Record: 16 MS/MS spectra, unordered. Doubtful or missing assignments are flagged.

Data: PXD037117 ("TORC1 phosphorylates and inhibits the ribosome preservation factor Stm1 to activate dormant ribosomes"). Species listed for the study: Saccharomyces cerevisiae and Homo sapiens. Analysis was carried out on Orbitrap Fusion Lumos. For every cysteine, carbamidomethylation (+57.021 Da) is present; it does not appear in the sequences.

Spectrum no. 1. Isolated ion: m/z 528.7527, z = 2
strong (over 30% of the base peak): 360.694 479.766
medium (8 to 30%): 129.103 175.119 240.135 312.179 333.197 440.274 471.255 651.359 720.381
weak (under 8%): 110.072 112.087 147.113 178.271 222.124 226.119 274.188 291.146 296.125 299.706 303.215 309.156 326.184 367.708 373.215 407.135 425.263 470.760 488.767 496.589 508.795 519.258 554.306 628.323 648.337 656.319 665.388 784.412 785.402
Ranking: no confident match

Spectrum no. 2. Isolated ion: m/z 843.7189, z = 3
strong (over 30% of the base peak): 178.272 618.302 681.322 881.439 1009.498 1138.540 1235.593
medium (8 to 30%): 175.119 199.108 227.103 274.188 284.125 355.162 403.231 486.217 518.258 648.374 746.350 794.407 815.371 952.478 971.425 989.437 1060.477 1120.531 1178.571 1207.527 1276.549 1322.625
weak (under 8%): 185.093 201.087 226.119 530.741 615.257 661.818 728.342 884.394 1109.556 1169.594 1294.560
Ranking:
1) VPAS(+79.97)PTLSSSAESPEGASLYDEVR | 0.95
Residues whose order the peaks leave open: V1-L7, S8-E12
Peak assignments: {"y1": 175.119, "int. SP": 185.093, "int. PT": 199.108, "int. AE": 201.087, "int. PE": 227.103, "y2": 274.188, "int. PEG": 284.125, "int. PEGA": 355.162, "y3": 403.231, "y4": 518.258, "b6-H2O": 615.257, "y11++": 618.302, "b7-H3PO4": 648.374, "y12++": 661.818, "y5": 681.322, "b7-H2O": 728.342, "b7": 746.350, "y6": 794.407, "b8-H2O": 815.371, "y7": 881.439, "y8": 952.478, "b10-H2O": 989.437, "y9": 1009.498, "b11-H2O": 1060.477, "b12-H3PO4": 1109.556, "y10-H2O": 1120.531, "y10": 1138.540, "b12": 1207.527, "y11": 1235.593, "b13-H2O": 1276.549, "b13": 1294.560, "y12": 1322.625}

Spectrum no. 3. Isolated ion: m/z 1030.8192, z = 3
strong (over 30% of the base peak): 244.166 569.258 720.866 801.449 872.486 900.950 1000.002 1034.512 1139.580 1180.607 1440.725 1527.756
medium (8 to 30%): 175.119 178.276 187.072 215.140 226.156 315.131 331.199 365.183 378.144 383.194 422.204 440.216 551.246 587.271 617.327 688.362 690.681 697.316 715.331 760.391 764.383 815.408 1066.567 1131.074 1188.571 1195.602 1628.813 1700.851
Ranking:
1) ELGTGEQPLS(+79.97)PTTATSPYGGGHALAGQTSPK | 0.99
Residues whose order the peaks leave open: E1-E6, P8-S10, P11-T12, T13-A14, P17-Y18, G21-H22, G26-T28, P30-K31
Peak assignments: {"int. GE": 187.072, "a2": 215.140, "y2-H2O": 226.156, "y2": 244.166, "int. GEQ": 315.131, "y3": 331.199, "int. PLS(+79.97)": 378.144, "b4-H2O": 383.194, "b5-H2O": 440.216, "b6-H2O": 569.258, "b6": 587.271, "y6": 617.327, "y7": 688.362, "b7-H2O": 697.316, "b7": 715.331, "y15++": 720.866, "y16++": 764.383, "y8": 801.449, "y9": 872.486, "y19++": 900.950, "y21++": 1000.002, "y22-H3PO4++": 1034.512, "y11": 1066.567, "y24-H3PO4++": 1139.580, "y13": 1180.607, "y24++": 1188.571, "y15": 1440.725, "y16": 1527.756, "y17": 1628.813}

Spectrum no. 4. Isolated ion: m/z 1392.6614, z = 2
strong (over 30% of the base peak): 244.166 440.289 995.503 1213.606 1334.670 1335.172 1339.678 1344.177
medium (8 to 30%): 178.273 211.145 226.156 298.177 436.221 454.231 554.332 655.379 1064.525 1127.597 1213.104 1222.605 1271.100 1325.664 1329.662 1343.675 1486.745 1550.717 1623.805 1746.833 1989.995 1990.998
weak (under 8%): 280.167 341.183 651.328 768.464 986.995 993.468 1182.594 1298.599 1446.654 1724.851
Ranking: none found

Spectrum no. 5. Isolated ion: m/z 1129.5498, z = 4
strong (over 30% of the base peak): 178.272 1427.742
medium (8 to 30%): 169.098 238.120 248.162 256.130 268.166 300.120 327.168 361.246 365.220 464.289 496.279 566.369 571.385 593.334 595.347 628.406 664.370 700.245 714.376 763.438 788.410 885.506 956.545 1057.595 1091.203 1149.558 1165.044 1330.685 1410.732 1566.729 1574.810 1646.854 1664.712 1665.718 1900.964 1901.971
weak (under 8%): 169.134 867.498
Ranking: unknown

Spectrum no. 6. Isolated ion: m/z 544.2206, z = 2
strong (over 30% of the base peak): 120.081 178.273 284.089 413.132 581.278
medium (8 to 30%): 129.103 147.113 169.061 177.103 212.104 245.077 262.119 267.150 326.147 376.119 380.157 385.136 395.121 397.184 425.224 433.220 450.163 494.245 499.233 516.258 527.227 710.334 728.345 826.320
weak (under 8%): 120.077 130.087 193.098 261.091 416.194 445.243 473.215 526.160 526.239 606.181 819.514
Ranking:
1) GGFFSS(+79.97)FMK | 0.90
2) GGFFS(+79.97)SFMK | 0.10
The fragments leave the site open.
Residues whose order the peaks leave open: G1-F3, F4-S6, F7-M8
Peak assignments (best match): {"imm(F)": 120.081, "y1-H2O": 129.103, "y1-NH3": 130.087, "y1": 147.113, "b3": 262.119, "y3": 425.224, "y4-H3PO4": 494.245, "y5-H3PO4": 581.278, "y6-H3PO4": 728.345, "y6": 826.320}

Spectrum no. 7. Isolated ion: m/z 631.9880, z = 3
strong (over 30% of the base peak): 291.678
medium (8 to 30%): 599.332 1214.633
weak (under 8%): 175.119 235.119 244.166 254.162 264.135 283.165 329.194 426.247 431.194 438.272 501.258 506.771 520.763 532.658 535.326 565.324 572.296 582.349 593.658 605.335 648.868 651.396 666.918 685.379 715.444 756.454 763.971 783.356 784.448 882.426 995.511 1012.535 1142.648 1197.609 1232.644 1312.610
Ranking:
1) RQFS(+79.97)ALVPAFDPRPGR | 0.99
Residues whose order the peaks leave open: R1-L6, P8-D11, P12-R13, P14-G15
Peak assignments: {"y1": 175.119, "int. PR": 254.162, "y5-NH3++": 283.165, "y5++": 291.678, "y3": 329.194, "int. PAFD": 431.194, "b4-H3PO4": 501.258, "y9++": 506.771, "y5-NH3": 565.324, "b5-H3PO4": 572.296, "y5": 582.349, "prec-H3PO4+++": 599.332, "b6-H3PO4": 685.379, "b6": 783.356, "b7-H3PO4": 784.448, "b7": 882.426, "y9-NH3": 995.511, "y9": 1012.535, "b11-H3PO4": 1214.633, "b11": 1312.610}

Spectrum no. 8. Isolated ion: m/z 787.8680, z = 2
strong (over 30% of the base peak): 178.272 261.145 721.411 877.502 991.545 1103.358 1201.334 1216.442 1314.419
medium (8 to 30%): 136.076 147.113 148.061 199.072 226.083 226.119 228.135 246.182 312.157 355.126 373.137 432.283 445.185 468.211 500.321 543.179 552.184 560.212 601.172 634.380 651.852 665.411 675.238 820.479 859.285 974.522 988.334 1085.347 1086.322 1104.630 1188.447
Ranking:
1) SSS(+79.97)ELNGVSTTSVVK | 0.55
2) S(+79.97)SSELNGVSTTSVVK | 0.30
3) SS(+79.97)SELNGVSTTSVVK | 0.15
The fragments leave the site open.
Peak assignments (best match): {"y1": 147.113, "y2": 246.182, "b4-H3PO4": 373.137, "y4": 432.283, "y6": 634.380, "y13-H3PO4++": 651.852, "y7": 721.411, "y8": 820.479, "y9": 877.502, "y10-NH3": 974.522, "y10": 991.545, "y11": 1104.630}

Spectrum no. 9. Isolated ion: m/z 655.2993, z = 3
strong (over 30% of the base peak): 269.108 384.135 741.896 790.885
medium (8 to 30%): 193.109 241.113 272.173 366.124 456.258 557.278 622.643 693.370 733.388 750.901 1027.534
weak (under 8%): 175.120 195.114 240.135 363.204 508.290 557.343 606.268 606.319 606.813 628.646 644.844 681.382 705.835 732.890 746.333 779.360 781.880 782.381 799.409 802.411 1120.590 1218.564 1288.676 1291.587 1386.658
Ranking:
1) HMDPPPAPVQDRS(+79.97)PSPR | 0.95
Residues whose order the peaks leave open: H1-M2, P6-A7, P8-D11, R12-S13, P14-S15
Peak assignments: {"y1": 175.120, "int. PP": 195.114, "a2": 241.113, "b2": 269.108, "y2": 272.173, "int. PPPA": 363.204, "b3-H2O": 366.124, "b3": 384.135, "y4": 456.258, "prec-H3PO4+++": 622.643, "y12-H3PO4++": 644.844, "y6-H3PO4": 681.382, "y13-H3PO4++": 693.370, "b13-H3PO4++": 705.835, "y14-H3PO4++": 741.896, "b7": 746.333, "y6": 779.360, "y14-H2O++": 781.880, "y14-H2O++ isotope": 782.381, "y14++": 790.885, "y15-H3PO4++": 799.409, "y10-H3PO4": 1120.590, "y10": 1218.564, "y12-H3PO4": 1288.676, "y12": 1386.658}

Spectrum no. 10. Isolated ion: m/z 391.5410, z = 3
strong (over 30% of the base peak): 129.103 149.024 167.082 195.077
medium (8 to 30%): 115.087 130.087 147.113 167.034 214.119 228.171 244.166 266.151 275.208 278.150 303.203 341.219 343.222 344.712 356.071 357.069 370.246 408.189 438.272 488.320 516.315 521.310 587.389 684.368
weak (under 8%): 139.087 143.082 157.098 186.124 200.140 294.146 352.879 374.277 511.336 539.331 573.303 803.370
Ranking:
1) AAKVPST(+79.97)PPPK | 0.55
2) AAKVPS(+79.97)TPPPK | 0.45
The fragments leave the site open.
Peak assignments (best match): {"a2": 115.087, "y1-H2O": 129.103, "y1-NH3": 130.087, "b2": 143.082, "y1": 147.113, "y2": 244.166, "y3": 341.219, "b4": 370.246, "b8-NH3++": 408.189, "y4": 438.272, "y5-H3PO4": 521.310, "y7": 803.370}

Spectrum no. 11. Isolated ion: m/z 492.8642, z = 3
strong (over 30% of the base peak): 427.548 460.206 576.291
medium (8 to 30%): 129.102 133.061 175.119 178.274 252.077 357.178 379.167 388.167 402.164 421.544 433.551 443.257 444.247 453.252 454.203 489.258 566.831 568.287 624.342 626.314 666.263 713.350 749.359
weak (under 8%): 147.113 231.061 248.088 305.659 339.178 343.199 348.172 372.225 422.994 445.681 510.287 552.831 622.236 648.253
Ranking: no peptide assigned

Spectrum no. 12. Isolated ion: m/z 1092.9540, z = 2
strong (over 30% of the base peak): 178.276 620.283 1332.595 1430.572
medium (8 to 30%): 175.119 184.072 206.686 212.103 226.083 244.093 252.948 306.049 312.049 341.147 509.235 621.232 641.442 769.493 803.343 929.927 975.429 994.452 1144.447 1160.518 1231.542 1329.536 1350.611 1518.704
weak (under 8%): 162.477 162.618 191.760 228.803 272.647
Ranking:
1) NNPNESVTANAATNS(+79.97)PSCTR | 0.95
Residues whose order the peaks leave open: N1-V7, A9-N10, A11-S15, P16-T19
Peak assignments: {"y1": 175.119, "int. NP": 212.103, "int. NE-H2O": 226.083, "int. NE": 244.093, "int. PNE": 341.147, "y5": 620.283, "y11-NH3++": 621.232, "y7-H3PO4": 803.343, "y18-H3PO4++": 929.927, "y9-H3PO4": 975.429, "y10": 1144.447, "y11-H3PO4": 1160.518, "y12-H3PO4": 1231.542, "y12": 1329.536, "y13-H3PO4": 1332.595, "y13": 1430.572, "y15-H3PO4": 1518.704}

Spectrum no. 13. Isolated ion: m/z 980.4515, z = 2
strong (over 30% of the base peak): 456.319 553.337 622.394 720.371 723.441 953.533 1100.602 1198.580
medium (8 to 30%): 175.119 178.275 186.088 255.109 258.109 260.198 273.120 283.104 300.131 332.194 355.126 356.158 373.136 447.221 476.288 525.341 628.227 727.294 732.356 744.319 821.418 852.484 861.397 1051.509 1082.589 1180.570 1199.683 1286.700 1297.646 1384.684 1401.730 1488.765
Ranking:
1) ANSTSDSVFTETPS(+79.97)PVLK | 0.99
Residues whose order the peaks leave open: A1-N2, T4-D6, T10-E11, P13-S14, P15-V16, L17-K18
Peak assignments: {"b2": 186.088, "b3-H2O": 255.109, "y2": 260.198, "b3": 273.120, "b4-H2O": 356.158, "y4": 456.319, "y5-H3PO4": 525.341, "y6-H3PO4": 622.394, "y6": 720.371, "y7-H3PO4": 723.441, "b8-H2O": 744.319, "y7": 821.418, "y8-H3PO4": 852.484, "y9-H3PO4": 953.533, "y9": 1051.509, "y10-H3PO4": 1100.602, "y10-H2O": 1180.570, "y10": 1198.580, "y12-H3PO4": 1286.700, "y11": 1297.646, "y12": 1384.684, "y13-H3PO4": 1401.730, "y14-H3PO4": 1488.765}

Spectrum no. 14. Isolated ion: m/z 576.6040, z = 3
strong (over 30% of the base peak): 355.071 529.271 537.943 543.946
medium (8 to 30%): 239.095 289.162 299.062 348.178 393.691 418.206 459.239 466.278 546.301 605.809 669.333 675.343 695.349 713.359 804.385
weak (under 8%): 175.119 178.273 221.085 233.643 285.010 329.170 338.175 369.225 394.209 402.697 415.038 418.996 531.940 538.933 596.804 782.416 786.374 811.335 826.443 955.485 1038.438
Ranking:
1) RLAS(+79.97)TSDIEEKENR | 0.50
2) RLASTS(+79.97)DIEEKENR | 0.30
3) RLAST(+79.97)SDIEEKENR | 0.20
The fragments leave the site open.
Peak assignments (best match): {"y1": 175.119, "y2": 289.162, "y5-H2O++": 329.170, "y5++": 338.175, "y6-H2O++": 393.691, "y6++": 402.697, "y3": 418.206, "y7++": 459.239, "y4-NH3": 529.271, "prec-H3PO4+++": 543.946, "y4": 546.301, "y5": 675.343, "b7-H3PO4": 713.359, "y6": 804.385, "b7": 811.335, "b8-H3PO4": 826.443, "b9-H3PO4": 955.485}

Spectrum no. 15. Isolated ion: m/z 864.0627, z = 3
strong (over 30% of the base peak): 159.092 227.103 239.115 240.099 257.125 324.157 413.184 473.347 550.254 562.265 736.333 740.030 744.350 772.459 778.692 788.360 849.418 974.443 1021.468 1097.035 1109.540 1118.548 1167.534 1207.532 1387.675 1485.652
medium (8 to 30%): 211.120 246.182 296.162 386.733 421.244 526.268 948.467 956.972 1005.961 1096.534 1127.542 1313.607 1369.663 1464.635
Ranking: no reliable match

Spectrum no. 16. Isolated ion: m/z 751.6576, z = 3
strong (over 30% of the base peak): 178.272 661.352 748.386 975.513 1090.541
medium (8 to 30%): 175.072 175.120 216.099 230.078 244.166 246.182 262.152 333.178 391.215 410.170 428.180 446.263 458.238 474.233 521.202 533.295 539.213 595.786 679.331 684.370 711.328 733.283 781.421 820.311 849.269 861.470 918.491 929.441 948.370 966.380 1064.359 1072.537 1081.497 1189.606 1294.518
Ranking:
1) EGPGS(+79.97)EPDSQVDGGLSGASLGEK | 0.50
2) EGPGSEPDS(+79.97)QVDGGLSGASLGEK | 0.45
The fragments leave the site open.
Peak assignments (best match): {"int. SQ": 216.099, "int. DGG": 230.078, "y3": 333.178, "b5-H3PO4": 410.170, "int. PDSQ": 428.180, "y4": 446.263, "y5": 533.295, "b6-H3PO4": 539.213, "y7": 661.352, "y8": 748.386, "b8": 849.269, "y9": 861.470, "y10": 918.491, "b10-H3PO4": 966.380, "y11": 975.513, "b10": 1064.359, "y12-H2O": 1072.537, "y12": 1090.541, "y13": 1189.606, "b14-H3PO4": 1294.518}